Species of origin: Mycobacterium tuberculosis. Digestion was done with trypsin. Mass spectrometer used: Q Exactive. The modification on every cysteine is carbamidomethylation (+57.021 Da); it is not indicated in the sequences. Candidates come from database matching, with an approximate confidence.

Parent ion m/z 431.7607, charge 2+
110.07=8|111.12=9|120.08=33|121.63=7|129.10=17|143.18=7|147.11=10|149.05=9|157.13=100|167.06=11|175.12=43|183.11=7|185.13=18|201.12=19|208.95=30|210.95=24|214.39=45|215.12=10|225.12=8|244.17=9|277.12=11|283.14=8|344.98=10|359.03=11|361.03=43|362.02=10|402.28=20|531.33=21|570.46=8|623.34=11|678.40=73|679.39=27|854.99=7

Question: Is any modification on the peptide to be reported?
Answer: No modification to report.

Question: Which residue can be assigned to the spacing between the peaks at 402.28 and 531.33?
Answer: Peak-to-peak difference 129.05; matches glutamate (E), residue mass 129.04.

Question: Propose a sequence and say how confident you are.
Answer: AIFEVKR, probability 0.95

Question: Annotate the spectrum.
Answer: 120.08 -> imm. F, 157.13 -> a2, 175.12 -> y1, 185.13 -> b2, 277.12 -> internal-FE, 402.28 -> y3, 531.33 -> y4, 678.40 -> y5

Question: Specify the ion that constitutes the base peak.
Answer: For m/z 157.13, the assignment is a2: the first 2 residues (AI), charge 1+, minus CO.

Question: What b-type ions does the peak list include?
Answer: b2.

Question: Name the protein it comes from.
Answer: Chaperone MoxR1 (moxR1, Q79FN7), residues 46 to 52.